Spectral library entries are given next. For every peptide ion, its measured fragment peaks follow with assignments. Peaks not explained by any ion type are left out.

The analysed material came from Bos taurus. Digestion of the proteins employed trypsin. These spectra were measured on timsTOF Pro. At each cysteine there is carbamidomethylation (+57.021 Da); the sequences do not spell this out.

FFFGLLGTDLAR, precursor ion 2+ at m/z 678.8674
#1 205.097 ... 4 "internal FG"
#2 267.145 ... 8 "a(2)"
#3 295.143 ... 17 "b(2)"
#4 318.181 ... 8 "internal FGL"
#5 352.164 ... 8 "internal FFG"
#6 359.238 ... 4 "y(3)"
#7 364.208 ... 4 "y(7)-H2O++"
#8 414.211 ... 4 "a(3)"
#9 442.209 ... 6 "b(3)"
#10 465.246 ... 11 "internal FFGL"
#11 474.268 ... 4 "y(4)"
#12 531.792 ... 4 "y(10)++"
#13 575.315 ... 12 "y(5)"
#14 632.332 ... 100 "y(6)"
#15 745.420 ... 99 "y(7)"
#16 858.495 ... 30 "y(8)"
#17 915.526 ... 82 "y(9)"
#18 1062.596 ... 61 "y(10)"
Est. probability: 0.99